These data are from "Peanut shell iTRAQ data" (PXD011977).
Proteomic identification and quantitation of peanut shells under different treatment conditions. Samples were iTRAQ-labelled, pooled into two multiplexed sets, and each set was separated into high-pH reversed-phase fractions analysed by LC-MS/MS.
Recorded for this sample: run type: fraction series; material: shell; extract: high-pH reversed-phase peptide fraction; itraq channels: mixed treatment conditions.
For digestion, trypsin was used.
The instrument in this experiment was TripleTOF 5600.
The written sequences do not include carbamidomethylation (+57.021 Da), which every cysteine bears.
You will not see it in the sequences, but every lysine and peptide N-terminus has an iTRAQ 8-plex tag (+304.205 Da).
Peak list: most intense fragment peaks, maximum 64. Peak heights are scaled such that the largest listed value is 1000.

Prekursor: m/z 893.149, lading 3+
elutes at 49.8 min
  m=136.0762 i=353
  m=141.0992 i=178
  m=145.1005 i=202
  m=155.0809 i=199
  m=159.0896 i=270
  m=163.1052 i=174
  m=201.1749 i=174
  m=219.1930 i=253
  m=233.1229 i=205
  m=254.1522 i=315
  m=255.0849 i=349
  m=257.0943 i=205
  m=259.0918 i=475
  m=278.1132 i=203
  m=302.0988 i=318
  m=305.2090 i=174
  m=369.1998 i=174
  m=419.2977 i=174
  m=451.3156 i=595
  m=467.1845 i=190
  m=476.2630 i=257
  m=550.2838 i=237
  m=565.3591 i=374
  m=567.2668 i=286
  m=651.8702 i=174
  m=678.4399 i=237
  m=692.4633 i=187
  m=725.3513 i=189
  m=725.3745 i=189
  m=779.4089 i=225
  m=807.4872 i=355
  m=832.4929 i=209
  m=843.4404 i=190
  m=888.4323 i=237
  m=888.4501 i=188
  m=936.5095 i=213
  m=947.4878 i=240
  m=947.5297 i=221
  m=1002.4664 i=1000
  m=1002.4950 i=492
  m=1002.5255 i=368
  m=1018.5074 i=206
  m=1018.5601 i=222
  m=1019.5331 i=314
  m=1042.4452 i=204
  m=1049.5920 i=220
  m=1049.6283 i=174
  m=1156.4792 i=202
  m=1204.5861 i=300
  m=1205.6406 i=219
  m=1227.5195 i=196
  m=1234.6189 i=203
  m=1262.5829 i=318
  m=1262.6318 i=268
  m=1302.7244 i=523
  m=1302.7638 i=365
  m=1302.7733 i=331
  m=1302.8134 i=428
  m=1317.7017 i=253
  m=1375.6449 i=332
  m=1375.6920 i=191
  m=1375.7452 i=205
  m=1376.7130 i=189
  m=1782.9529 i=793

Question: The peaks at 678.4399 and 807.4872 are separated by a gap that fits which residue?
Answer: The match is glutamate (E): gap 129.0473, residue mass 129.0426.

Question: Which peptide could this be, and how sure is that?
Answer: GESFYNPYIPGVLEELNK
Assignment confidence: 99%
Runners-up: none

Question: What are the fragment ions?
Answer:
Y immonium	136.08
whole tag	305.21
y1	451.32
y2	565.36
y9 2+	651.87
y3	678.44
b4	725.37
y4	807.49
b5	888.43
b6	1002.50
y6	1049.63
b8	1262.58
y9	1302.76
b9	1375.69